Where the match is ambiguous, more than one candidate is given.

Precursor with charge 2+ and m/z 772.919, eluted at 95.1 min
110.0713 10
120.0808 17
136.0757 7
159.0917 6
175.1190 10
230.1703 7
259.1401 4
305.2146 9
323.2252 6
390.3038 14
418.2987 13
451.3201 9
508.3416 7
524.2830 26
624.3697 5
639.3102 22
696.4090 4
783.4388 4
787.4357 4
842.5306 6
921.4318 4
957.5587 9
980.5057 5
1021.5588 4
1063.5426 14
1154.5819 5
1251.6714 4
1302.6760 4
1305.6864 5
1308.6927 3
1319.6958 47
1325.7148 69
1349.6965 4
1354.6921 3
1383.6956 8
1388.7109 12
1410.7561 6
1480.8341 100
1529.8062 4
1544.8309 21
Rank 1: (tmtpro)-IM(ox)LLDDFTTR
Conf.: 99%
Modified residues: a TMTpro tag on the N-terminus and oxidation on M2
Elemental formula: C62[13C]7H114N14[15N]2O21S
Monoisotopic mass: 1543.8241 Da
Matched intensity: 34%
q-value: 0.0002
Peak annotations:
ion	m/z
imm F	120.08
y1	175.12
y2-NH3	259.14
intact tag	305.21
a1	390.30
b1	418.30
y4	524.28
y5	639.31
b5-CH4SO	842.53
b6-CH4SO	957.56
y8	980.51
b6	1021.56
y9-CH4SO	1063.54
b8-H2O	1251.67
precursor	1544.83

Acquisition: Species sampled: Rattus norvegicus. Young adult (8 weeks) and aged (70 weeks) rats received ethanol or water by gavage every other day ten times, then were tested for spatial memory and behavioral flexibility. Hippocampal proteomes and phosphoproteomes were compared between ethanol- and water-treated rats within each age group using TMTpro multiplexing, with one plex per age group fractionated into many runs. The sample: material: hippocampus; time: young adult (8 weeks old at start); tmt mix: ethanol gavage and water gavage rats; fraction: 6. Proteins were cut into peptides with trypsin. Acquisition instrument: Q Exactive HF.